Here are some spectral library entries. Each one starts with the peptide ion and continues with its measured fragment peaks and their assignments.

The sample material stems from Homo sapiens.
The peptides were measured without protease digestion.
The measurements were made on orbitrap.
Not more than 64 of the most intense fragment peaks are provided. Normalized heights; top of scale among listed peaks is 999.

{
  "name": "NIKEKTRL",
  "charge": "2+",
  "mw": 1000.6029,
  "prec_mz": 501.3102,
  "ions": [[70.07, 53], [72.08, 12], [74.06, 11, "immonium T"], [84.04, 12, "immonium E-H2O"], [84.08, 154, "immonium K-NH3"], [86.10, 203, "immonium L/I"], [87.06, 18, "a1+"], [88.04, 15], [101.07, 11], [102.06, 11, "immonium E"], [110.07, 31], [129.10, 461], [136.08, 25], [141.07, 12], [141.10, 21], [155.12, 49], [182.08, 15], [183.11, 92], [186.09, 15], [200.14, 787, "a2+"], [226.16, 10], [228.13, 106, "b2+"], [240.13, 26], [242.19, 13, "internal IK"], [243.11, 19], [252.17, 26], [288.20, 16, "y2+"], [322.18, 12], [331.21, 18], [339.21, 15, "b3-NH3+"], [381.22, 16], [389.25, 52, "y3+"], [404.26, 13], [421.21, 16], [435.77, 17, "b7++"], [444.29, 55, "y7++"], [468.25, 13], [485.27, 37, "b4+"], [515.30, 10], [517.35, 198, "y4+"], [533.31, 43], [628.38, 21, "y5-H2O+"], [629.37, 20, "y5-NH3+"], [643.39, 13], [646.39, 534, "y5+"], [661.40, 70], [757.46, 92, "y6-NH3+"], [771.41, 28], [774.48, 999, "y6+"], [784.47, 42], [853.49, 17, "b7-NH3+"], [871.50, 70], [888.53, 166], [897.56, 122], [956.59, 11], [966.56, 45], [972.47, 22], [984.59, 257], [1001.61, 586, "prec+"]]
}
Confidence: near certain, 99%

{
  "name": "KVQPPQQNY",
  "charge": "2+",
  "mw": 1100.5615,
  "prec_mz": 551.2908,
  "ions": [[84.05, 127, "immonium Q-NH3"], [84.08, 536, "immonium K-NH3"], [86.10, 168], [87.06, 95, "immonium N"], [88.04, 35], [101.07, 156, "immonium Q"], [101.11, 72, "a1+"], [102.06, 24], [110.07, 190], [119.05, 40], [120.08, 53], [129.10, 450], [136.08, 682, "immonium Y"], [165.06, 124], [181.13, 46], [182.08, 325, "y1+"], [195.11, 350, "internal PP"], [201.12, 39], [210.16, 61, "b2-H2O+"], [212.14, 477], [226.08, 38], [226.12, 123, "internal QP"], [228.13, 47, "internal VQ"], [228.17, 44, "b2+"], [237.09, 32], [257.12, 29, "internal QQ"], [262.07, 76], [279.10, 111, "y2-NH3+"], [296.12, 70, "y2+"], [311.21, 178], [321.19, 52], [323.17, 115, "internal QPP"], [338.22, 347, "b3-H2O+"], [339.20, 113, "b3-NH3+"], [340.20, 40], [344.12, 45], [354.18, 70], [356.23, 659, "b3+"], [406.17, 53, "y3-H2O+"], [406.24, 27], [424.18, 37, "y3+"], [451.23, 188, "internal QPPQ"], [453.28, 57, "b4+"], [507.24, 43], [534.31, 26], [548.25, 51], [565.28, 157, "internal PPQQN"], [566.26, 277], [567.36, 34], [583.29, 48], [632.27, 26, "y5-NH3+"], [649.30, 116, "y5+"], [661.38, 30, "b6-NH3+"], [678.40, 188, "b6+"], [701.33, 56], [729.32, 191, "y6-NH3+"], [746.35, 999, "y6+"], [806.46, 144, "b7+"], [818.38, 59], [856.40, 24], [920.48, 25, "b8+"], [921.49, 108], [922.48, 56], [937.42, 35]]
}
Confidence: near certain, 99%

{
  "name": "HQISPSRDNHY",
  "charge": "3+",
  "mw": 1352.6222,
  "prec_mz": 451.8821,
  "ions": [[101.07, 39, "immonium Q"], [102.06, 15], [110.07, 999, "immonium H"], [129.07, 25], [129.10, 366], [130.05, 56], [136.08, 397, "immonium Y"], [138.07, 24], [147.08, 82], [155.09, 91], [165.05, 66], [173.13, 22, "internal IS-CO"], [182.08, 81, "y1+"], [183.10, 16], [195.11, 17], [196.15, 21], [197.13, 31], [201.12, 19, "internal IS"], [214.16, 66, "internal QI-CO"], [242.15, 12, "internal QI"], [247.14, 27], [248.12, 16, "b2-H2O+"], [249.10, 70, "b2-NH3+"], [252.11, 11, "internal NH"], [266.13, 109, "b2+"], [266.16, 47], [275.14, 12], [279.64, 12], [289.14, 11], [292.17, 27], [310.14, 20], [319.14, 25, "y2+"], [361.20, 12, "b3-H2O+"], [379.21, 25, "b3+"], [382.19, 17], [386.26, 21], [438.23, 42], [441.20, 11], [446.21, 13, "prec-NH3+++"], [466.25, 12, "b4+"], [488.22, 29, "y8++"], [530.78, 11], [555.27, 11], [572.79, 22], [575.30, 64], [600.28, 12, "y10-NH3++"], [612.81, 21], [623.32, 18], [657.29, 23], [766.37, 15], [770.38, 50], [786.38, 29], [879.44, 19], [881.41, 22], [888.39, 57, "y7+"], [898.44, 25], [914.47, 16], [932.45, 36], [958.39, 13, "y8-NH3+"], [975.43, 70, "y8+"], [989.48, 19], [1000.47, 26], [1035.50, 96, "b9+"], [1353.64, 185, "prec+"]]
}
Confidence: near certain, 99%

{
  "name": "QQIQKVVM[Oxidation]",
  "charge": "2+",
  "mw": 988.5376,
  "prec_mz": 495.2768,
  "ions": [[72.08, 318, "immonium V"], [75.03, 77], [84.05, 216, "immonium Q-NH3"], [84.08, 154, "immonium K-NH3"], [86.10, 679, "immonium L/I"], [101.07, 218, "a1+"], [102.06, 20, "y1-CH4SO+"], [110.07, 22], [128.08, 37], [129.07, 246], [129.10, 161], [136.08, 26], [146.09, 160], [147.04, 95], [149.03, 32], [166.05, 999, "y1+"], [171.15, 22], [195.08, 41], [201.12, 225, "y2-CH4SO+"], [211.12, 91], [212.10, 120], [219.80, 88], [223.07, 36], [239.11, 246, "b2-H2O+"], [239.15, 45], [240.10, 443, "b2-NH3+"], [240.13, 56], [242.15, 155, "internal QI"], [257.12, 99, "b2+"], [257.16, 55, "internal QK"], [265.12, 474, "y2+"], [308.16, 70], [325.19, 113], [327.24, 43, "internal KVV"], [352.20, 80, "b3-H2O+"], [353.18, 112, "b3-NH3+"], [356.23, 90, "internal QKV"], [364.19, 37, "y3+"], [370.25, 21], [384.23, 38], [428.29, 44, "y4-CH4SO+"], [438.27, 46], [455.30, 28], [469.32, 144, "internal IQKV"], [480.26, 85, "b4-H2O+"], [481.24, 28, "b4-NH3+"], [492.29, 240, "y4+"], [568.38, 68], [602.33, 53], [603.32, 141, "y5-NH3+"], [608.35, 112, "b5-H2O+"], [609.34, 29, "b5-NH3+"], [620.35, 224, "y5+"], [689.41, 163], [690.40, 110], [691.38, 32], [707.42, 48, "b6-H2O+"], [708.40, 118, "b6-NH3+"], [733.43, 209, "y6+"], [734.42, 26], [750.01, 28], [762.35, 25], [806.49, 29, "b7-H2O+"], [971.53, 198]]
}
Confidence: near certain, 99%

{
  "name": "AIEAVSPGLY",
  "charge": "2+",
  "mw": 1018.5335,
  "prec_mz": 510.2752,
  "ions": [[72.08, 215, "immonium V"], [84.08, 52], [85.04, 51], [86.10, 999, "immonium L/I"], [101.07, 47], [107.05, 54], [120.08, 659], [122.10, 53], [129.10, 63], [130.09, 63], [132.10, 59], [136.08, 551, "immonium Y"], [143.12, 65], [147.04, 51], [147.11, 92], [155.08, 89], [157.10, 80], [157.13, 323, "a2+"], [165.05, 302], [167.08, 84], [175.11, 60], [177.10, 340], [182.08, 600, "y1+"], [185.09, 88], [185.13, 313, "b2+"], [201.09, 77], [204.09, 120], [233.09, 53], [239.11, 65], [242.11, 205, "internal SPG"], [268.17, 72, "internal PGL"], [278.89, 57], [282.15, 52, "internal EAV-H2O"], [295.17, 81, "y2+"], [300.16, 78, "internal EAV"], [301.04, 115], [305.05, 93], [314.17, 217, "b3+"], [327.20, 234], [328.10, 67], [331.16, 135], [337.19, 48], [351.18, 481], [352.03, 51], [355.20, 231, "internal AVSP"], [357.63, 67], [364.13, 88], [371.19, 127], [385.21, 335, "b4+"], [386.14, 119], [408.08, 95], [448.12, 156], [449.24, 203, "y4+"], [482.24, 52], [484.28, 45, "b5+"], [528.15, 52], [536.27, 332, "y5+"], [567.27, 289], [611.10, 187], [687.31, 66], [711.25, 160], [729.27, 162], [816.43, 174], [834.38, 62]]
}
Confidence: near certain, 99%